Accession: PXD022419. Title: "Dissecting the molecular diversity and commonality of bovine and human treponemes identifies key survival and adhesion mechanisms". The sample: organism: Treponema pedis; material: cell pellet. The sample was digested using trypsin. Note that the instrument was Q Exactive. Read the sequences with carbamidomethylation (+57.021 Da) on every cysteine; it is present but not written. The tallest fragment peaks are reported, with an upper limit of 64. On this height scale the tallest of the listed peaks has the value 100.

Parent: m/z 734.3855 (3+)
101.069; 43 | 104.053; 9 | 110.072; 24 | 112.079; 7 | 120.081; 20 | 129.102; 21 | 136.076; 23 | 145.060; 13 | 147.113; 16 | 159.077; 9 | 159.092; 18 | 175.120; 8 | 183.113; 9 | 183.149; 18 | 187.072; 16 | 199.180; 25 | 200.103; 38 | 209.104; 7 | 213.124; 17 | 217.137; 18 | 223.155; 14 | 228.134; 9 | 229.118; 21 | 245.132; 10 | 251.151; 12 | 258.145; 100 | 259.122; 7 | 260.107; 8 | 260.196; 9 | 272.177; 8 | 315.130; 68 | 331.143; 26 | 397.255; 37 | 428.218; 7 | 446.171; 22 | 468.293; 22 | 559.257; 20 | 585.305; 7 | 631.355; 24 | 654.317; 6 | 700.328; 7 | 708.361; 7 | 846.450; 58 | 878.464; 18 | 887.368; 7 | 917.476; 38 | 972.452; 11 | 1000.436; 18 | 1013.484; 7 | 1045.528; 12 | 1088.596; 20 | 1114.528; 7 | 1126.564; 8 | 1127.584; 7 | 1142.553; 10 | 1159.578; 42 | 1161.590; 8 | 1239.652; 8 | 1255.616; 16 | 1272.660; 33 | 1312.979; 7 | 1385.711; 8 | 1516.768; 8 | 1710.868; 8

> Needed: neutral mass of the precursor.
In daltons, 2200.135, from (m/z − 1.00728) × 3.

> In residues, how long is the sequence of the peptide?
20 residues.

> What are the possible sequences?
1) SGLLDAQMILNQASQYAHIK: 99%

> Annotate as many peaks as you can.
* 147.113 = y1
* 260.196 = y2
* 397.255 = y3
* 468.293 = y4
* 631.355 = y5
* 846.450 = y7
* 917.476 = y8
* 1045.528 = y9
* 1159.578 = y10
* 1272.660 = y11
* 1516.768 = y13
* 145.060 = b2
* 258.145 = b3
* 129.102 = y1-18
* 1142.553 = y10-17
* 159.077 = int(AS)
* 187.072 = int(DA)
* 200.103 = int(AQ)
* 209.104 = int(AH)
* 217.137 = int(MI-28)
* 223.155 = int(HI-28)
* 228.134 = int(LN)
* 229.118 = int(LD)
* 245.132 = int(MI)
* 251.151 = int(HI)
* 260.107 = int(QM)
* 315.130 = int(DAQ)
* 331.143 = int(AQM)
* 446.171 = int(DAQM)
* 101.069 = imm Q
* 104.053 = imm M
* 110.072 = imm H
* 136.076 = imm Y

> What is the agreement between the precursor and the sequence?
The error is +1.6 ppm, given a calculated m/z of 734.3843.

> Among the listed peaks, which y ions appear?
y1, y2, y3, y4, y5, y7, y8, y9, y10, y11 and y13.

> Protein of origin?
Peptidyl-prolyl cis-trans isomerase (TPE_0172, S5ZXD8, Treponema pedis), residues 141 to 160.